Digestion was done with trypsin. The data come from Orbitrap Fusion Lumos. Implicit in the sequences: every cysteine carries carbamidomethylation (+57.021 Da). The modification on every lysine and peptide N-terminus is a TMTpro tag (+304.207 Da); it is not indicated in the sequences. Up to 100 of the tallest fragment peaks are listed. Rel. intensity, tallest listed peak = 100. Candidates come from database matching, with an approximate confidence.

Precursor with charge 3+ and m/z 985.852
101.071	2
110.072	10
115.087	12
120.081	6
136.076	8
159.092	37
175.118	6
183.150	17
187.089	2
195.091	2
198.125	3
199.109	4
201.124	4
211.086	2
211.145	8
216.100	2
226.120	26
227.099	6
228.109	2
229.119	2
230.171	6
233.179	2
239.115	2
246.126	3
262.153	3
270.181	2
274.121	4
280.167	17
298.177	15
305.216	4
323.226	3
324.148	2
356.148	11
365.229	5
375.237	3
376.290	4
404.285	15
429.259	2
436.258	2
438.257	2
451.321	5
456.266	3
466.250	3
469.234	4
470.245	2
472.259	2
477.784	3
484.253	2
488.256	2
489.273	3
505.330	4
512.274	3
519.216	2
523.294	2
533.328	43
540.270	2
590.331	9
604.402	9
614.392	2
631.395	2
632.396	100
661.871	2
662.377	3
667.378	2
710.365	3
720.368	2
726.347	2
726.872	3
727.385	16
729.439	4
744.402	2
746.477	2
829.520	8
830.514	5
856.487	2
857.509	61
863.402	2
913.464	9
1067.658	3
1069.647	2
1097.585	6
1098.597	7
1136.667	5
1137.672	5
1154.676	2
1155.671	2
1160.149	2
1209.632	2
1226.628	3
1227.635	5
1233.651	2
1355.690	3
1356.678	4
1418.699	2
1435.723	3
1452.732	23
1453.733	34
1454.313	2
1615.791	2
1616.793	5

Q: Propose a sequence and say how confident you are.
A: VEVPQPLSWYPEELAWHTNLSR
How sure: high

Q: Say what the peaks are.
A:
imm Q	101.07
imm H	110.07
imm Y	136.08
imm W	159.09
y_1	175.12
internal-PL-CO	183.15
internal-PQ-CO	198.13
internal-LS	201.12
internal-PL	211.15
internal-TN	216.10
internal-PQ	226.12
internal-EV	229.12
internal-HT	239.12
internal-SW-CO	246.13
y_2	262.15
internal-SW	274.12
internal-PLS-H2O	280.17
internal-PLS	298.18
cleaved tag	305.22
internal-WH	324.15
internal-PEE	356.15
y_3	375.24
a_1	376.29
b_1	404.29
internal-PQPL	436.26
internal-PEEL	469.23
y_4-NH3	472.26
y_4	489.27
a_2	505.33
internal-PQPLS	523.29
b_2	533.33
internal-PEELA	540.27
y_5	590.33
a_3	604.40
b_3-H2O	614.39
b_3	632.40
y_6-NH3	710.37
internal-PEELAW	726.35
y_12^2+	726.87
y_6	727.39
b_4	729.44
b_5	857.51
y_7	913.46
b_7	1067.66
y_9	1097.59
y_9 isotope	1098.60
b_8-H2O	1136.67
b_8-H2O isotope	1137.67
b_8	1154.68
b_8 isotope	1155.67
y_10	1226.63
y_11	1355.69
y_12-NH3	1435.72
y_12	1452.73
y_12 isotope	1453.73
y_13	1615.79

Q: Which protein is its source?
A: RNA cytosine C(5)-methyltransferase NSUN2 (Nsun2, Q1HFZ0), residues 112 to 133.

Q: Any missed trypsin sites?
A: No site was missed.